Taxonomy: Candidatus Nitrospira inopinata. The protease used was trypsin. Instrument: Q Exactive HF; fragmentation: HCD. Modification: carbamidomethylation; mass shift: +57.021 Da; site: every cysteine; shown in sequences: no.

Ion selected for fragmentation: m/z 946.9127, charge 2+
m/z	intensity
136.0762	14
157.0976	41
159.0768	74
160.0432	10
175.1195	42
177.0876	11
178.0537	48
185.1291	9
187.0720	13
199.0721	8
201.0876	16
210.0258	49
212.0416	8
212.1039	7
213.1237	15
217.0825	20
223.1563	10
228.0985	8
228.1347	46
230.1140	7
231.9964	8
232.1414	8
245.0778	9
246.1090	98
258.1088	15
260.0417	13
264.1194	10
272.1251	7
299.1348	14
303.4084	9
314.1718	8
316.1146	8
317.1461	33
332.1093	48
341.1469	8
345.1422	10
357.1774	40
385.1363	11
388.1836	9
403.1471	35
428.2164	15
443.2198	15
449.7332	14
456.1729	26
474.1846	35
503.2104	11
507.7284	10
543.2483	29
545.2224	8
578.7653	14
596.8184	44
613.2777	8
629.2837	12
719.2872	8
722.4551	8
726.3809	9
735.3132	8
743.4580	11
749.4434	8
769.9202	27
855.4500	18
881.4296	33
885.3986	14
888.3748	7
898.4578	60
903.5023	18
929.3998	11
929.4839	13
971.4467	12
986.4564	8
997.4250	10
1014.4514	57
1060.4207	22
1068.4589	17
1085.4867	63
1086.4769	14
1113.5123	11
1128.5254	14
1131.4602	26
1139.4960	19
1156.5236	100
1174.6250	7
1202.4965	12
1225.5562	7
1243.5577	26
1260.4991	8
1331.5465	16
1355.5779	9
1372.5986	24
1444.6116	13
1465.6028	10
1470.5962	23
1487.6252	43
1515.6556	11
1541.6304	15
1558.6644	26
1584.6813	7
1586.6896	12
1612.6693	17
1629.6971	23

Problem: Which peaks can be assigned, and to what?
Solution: b_11 at 1156.5236; y_3-H2O at 246.1090; y_2-H2O at 159.0768; b_10 at 1085.4867; b_9 at 1014.4514; int SED at 332.1093; b_2 at 228.1347; b_14 at 1487.6252; b_1 at 157.0976; b_3 at 357.1774; int ASED at 403.1471; y_4-H2O at 317.1461; b_10^2 at 543.2483; b_12 at 1243.5577; b_15 at 1558.6644; b_13 at 1372.5986; b_16 at 1629.6971; b_14-NH3 at 1470.5962; int SE at 217.0825; b_11-NH3 at 1139.4960; b_10-NH3 at 1068.4589; b_16-NH3 at 1612.6693; int AE at 201.0876; int EAG at 258.1088; b_15-NH3 at 1541.6304; b_4 at 428.2164; b_11^2 at 578.7653; a_11 at 1128.5254; int DA at 187.0720; y_6-H2O at 503.2104; y_2 at 177.0876; int DAAS at 345.1422; b_9-NH3 at 997.4250; y_15 at 1465.6028; b_9^2 at 507.7284; y_3 at 264.1194; int ED at 245.0778; y_5-H2O at 388.1836; b_13-NH3 at 1355.5779; int SE-H2O at 199.0721; y_8-H2O at 719.2872; b_12-H2O^2 at 613.2777; a_9 at 986.4564; b_14-H2O^2 at 735.3132; int EDA at 316.1146; b_12-H2O at 1225.5562; int AEA at 272.1251; int AAS-H2O at 212.1039; int AAS at 230.1140

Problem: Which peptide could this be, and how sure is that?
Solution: [Carbamyl]-LAEAGDREEAASEDAASGT
Reliability: very likely

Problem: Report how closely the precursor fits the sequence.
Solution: We calculate m/z 946.9089, so the error is +4.1 ppm.

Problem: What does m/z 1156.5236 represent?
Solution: The m/z 1156.5236 peak is b_11, meaning the first 11 residues (LAEAGDREEAA), charge 1+.